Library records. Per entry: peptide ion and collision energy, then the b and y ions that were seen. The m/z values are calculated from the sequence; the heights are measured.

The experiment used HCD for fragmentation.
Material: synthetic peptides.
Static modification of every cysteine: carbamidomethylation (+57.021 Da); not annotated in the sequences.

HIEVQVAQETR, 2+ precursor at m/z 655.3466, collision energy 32
175.1190   6 y1
251.1503   49 b2
276.1666   6 y2
380.1928   10 b3
405.2092   2 y3
479.2613   8 b4
533.2678   4 y4
604.3049   14 y5
607.3198   5 b5
703.3734   13 y6
706.3882   3 b6
777.4254   2 b7
831.4319   20 y7
930.5003   24 y8
1034.5265   2 b9
1059.5430   100 y9
1172.6270   26 y10

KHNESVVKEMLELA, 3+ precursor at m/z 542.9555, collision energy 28
203.1390   25 y2
266.1612   3 b2
298.6430   1 b5^2
332.1816   1 y3
348.1772   2 b6^2
509.2467   1 b4
526.2802   3 b9^2
591.8004   6 b10^2
596.2787   3 b5
648.3425   20 b11^2
695.3471   9 b6
712.8638   100 b12^2
769.4058   22 b13^2
794.4155   14 b7
922.5105   2 b8

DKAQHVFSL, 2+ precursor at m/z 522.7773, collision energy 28
110.0706   8 imm H
132.1019   28 y1
219.1339   100 y2
244.1292   18 b2
290.6455   14 b5^2
315.1663   8 b3
340.1797   30 b6^2
366.2024   26 y3
413.7140   46 b7^2
443.2249   22 b4
457.2299   58 b8^2
465.2708   50 y4
580.2838   42 b5
602.3297   24 y5
679.3522   64 b6
730.3882   6 y6
801.4254   30 y7
826.4206   48 b7
913.4526   12 b8

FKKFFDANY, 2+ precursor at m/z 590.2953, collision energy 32
182.0812   100 y1
276.1707   37 b2
296.1241   37 y2
367.1612   6 y3
404.2656   16 b3
407.2183   11 b6^2
442.7369   20 b7^2
499.7584   41 b8^2
516.7611   6 y8^2
551.3340   29 b4
698.4025   16 b5
813.4294   28 b6
884.4665   53 b7
904.4199   43 y7
998.5094   42 b8
1032.5149   9 y8

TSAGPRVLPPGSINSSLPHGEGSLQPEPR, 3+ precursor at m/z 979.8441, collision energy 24
175.1190   5 y1
272.1717   44 y2
498.2671   31 y4
617.3511   6 b13^2
626.3256   7 y5
652.3231   100 y12^2
674.3726   10 b14^2
708.8651   10 y13^2
717.8886   12 b15^2
761.4046   5 b16^2
782.4519   37 b8
817.9467   7 b17^2
852.9186   8 y16^2
883.4632   10 y8
935.0025   26 b19^2
963.5132   8 b20^2
1012.5058   9 y9
1028.0345   14 b21^2
1069.5272   26 y10
1078.5402   23 y21^2
1156.6033   8 b24^2
1206.5862   13 y11
1220.6326   21 b25^2
1233.6949   8 b13
1303.6389   82 y12
1333.6803   29 b27^2
1347.7379   5 b14
1634.8860   42 b17

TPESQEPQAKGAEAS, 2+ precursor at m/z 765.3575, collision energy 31
106.0499   5 y1
177.0870   7 y2
199.1077   41 b2
328.1503   34 b3
415.1823   13 b4
543.2409   28 b5
562.2831   21 y6
577.2778   5 b11^2
612.7964   9 b12^2
633.3203   14 y7
672.2835   63 b6
677.3177   18 b13^2
712.8362   17 b14^2
714.8337   36 y14^2
858.4316   100 y9
897.3948   11 b8
968.4319   17 b9
987.4742   20 y10
1202.5648   25 y12
1331.6074   9 y13

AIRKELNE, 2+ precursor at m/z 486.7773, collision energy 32
148.0604   47 y1
185.1284   13 b2
262.1034   40 y2
341.2296   24 b3
356.2292   35 b6^2
413.2507   37 b7^2
469.3245   18 b4
598.3671   72 b5
711.4512   100 b6
788.4261   11 y6
825.4941   35 b7

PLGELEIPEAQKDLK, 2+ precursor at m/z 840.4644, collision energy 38
147.1128   9 y1
211.1441   40 b2
260.1969   15 y2
268.1656   37 b3
375.2238   13 y3
397.2082   61 b4
464.7585   2 y8^2
503.3188   20 y4
510.2922   17 b5
631.3774   10 y5
639.3348   35 b6
702.4145   23 y6
752.4189   8 b7
831.4570   6 y7
928.5098   100 y8
978.5142   1 b9
1041.5939   19 y9
1170.6365   10 y10
1283.7206   8 y11
1412.7632   2 y12
1469.7845   9 y13
1582.8687   1 y14